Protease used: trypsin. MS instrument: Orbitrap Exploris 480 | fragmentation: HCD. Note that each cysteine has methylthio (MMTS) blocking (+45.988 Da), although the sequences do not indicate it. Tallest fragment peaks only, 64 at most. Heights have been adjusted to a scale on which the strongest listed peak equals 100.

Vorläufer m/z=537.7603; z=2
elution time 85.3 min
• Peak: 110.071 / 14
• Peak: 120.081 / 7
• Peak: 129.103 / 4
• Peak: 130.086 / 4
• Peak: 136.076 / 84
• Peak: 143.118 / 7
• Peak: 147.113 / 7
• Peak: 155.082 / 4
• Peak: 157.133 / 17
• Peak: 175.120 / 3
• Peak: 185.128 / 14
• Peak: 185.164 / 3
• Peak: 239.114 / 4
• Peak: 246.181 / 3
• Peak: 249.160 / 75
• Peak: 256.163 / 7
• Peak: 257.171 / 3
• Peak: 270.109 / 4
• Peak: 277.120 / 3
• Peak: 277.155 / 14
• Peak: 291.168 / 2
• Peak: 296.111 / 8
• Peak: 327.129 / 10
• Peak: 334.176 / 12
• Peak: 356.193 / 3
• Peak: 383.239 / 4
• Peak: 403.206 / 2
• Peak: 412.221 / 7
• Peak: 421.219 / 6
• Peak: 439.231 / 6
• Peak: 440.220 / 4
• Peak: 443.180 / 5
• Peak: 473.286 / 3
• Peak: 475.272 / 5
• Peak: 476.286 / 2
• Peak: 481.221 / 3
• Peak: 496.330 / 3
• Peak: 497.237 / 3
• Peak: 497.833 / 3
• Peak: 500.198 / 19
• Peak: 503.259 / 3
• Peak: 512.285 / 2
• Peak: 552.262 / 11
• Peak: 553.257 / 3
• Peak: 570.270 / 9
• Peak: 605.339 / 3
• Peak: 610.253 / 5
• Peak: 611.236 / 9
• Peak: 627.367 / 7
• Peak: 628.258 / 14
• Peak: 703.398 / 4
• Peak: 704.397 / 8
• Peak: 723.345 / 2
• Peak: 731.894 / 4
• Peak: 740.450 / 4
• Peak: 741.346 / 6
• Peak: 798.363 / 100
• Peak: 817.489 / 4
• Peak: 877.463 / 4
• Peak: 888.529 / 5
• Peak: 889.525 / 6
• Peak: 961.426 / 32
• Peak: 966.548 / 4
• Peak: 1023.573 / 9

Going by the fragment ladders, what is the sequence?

Precursor neutral mass is 1073.506 Da (m/z 537.7603, charge state 2+).

y series, read from the C-terminus, beginning at water plus a proton (19.018):
y1 147.113: +128.095 = K
y2 296.111: +148.998 = C(+45.99)
y3 443.180: +147.069 = F
y4 500.198: +57.018 = G
y5 628.258: +128.060 = Q
y6 741.346: +113.088 = L/I
y7 798.363: +57.017 = G
y8 961.426: +163.063 = Y
Subtracting the last y ion from MH+: 113.09 = L/I

Here is the b series, read from the N-terminus and starting from a proton (1.007):
b2 277.155: +276.148 = a gap that fits L/I + Y (order open)
b3 334.176: +57.021 = G

It matches LYGIQGFCK, which is 1073.504 Da by calculation. Caveat: nothing in these steps tells L from I.

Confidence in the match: confident
Annotation:
  120.081 imm F
  129.103 y1-18
  130.086 y1-17
  136.076 imm Y
  147.113 y1
  249.160 a2
  277.155 b2
  296.111 y2
  334.176 b3
  356.193 int(GIQG)
  443.180 y3
  481.221 y8^2
  500.198 y4
  611.236 y5-17
  628.258 y5
  741.346 y6
  798.363 y7
  961.426 y8